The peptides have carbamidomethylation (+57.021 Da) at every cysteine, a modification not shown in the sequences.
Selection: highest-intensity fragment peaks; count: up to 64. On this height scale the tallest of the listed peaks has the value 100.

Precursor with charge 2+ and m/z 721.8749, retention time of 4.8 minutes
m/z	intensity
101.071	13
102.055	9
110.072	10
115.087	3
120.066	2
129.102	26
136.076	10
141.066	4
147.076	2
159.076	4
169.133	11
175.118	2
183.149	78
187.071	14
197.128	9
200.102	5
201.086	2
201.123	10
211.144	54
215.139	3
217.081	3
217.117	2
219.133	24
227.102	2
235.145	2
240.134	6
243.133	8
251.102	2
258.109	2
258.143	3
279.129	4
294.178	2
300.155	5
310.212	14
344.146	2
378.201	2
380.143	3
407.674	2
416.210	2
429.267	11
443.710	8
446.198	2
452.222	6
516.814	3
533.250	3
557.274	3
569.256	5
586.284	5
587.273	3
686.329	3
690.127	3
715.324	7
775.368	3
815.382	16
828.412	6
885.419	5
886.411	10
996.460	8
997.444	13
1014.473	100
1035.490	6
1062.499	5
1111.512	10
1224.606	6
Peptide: GELEKEEAQPIVT, 99%
Modifications: none | Formula: C62H103N15O24 | Theoretical neutral mass: 1441.7300 Da | Matched intensity: 72% | Bond coverage: 9 of 12 | Neutral mass: 1441.735 Da | Order taken from the database: G1-E2, E4-E6
Annotated peaks: 120.066 y1, 219.133 y2, 429.267 y4, 187.071 b2, 300.155 b3, 686.329 b6, 815.382 b7, 886.411 b8, 443.710 b8 2+, 1014.473 b9, 1111.512 b10, 1224.606 b11, 102.055 y1-H2O, 201.123 y2-H2O, 996.460 b9-H2O, 997.444 b9-NH3, 159.076 a2, 183.149 internal-PI-CO, 200.102 internal-AQ, 201.086 internal-EA, 211.144 internal-PI, 215.139 internal-EL-CO, 240.134 internal-EK-H2O, 243.133 internal-EL, 258.143 internal-EK, 310.212 internal-PIV, 101.071 Imm-Q

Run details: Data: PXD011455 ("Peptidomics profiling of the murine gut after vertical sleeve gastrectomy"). Species of origin: Mus musculus. Experimental condition: extract: 80% acetonitrile supernatant, HLB solid phase extraction, reduced and alkylated peptides. The analysis was done without digesting the sample with a protease. Data acquired on Q Exactive.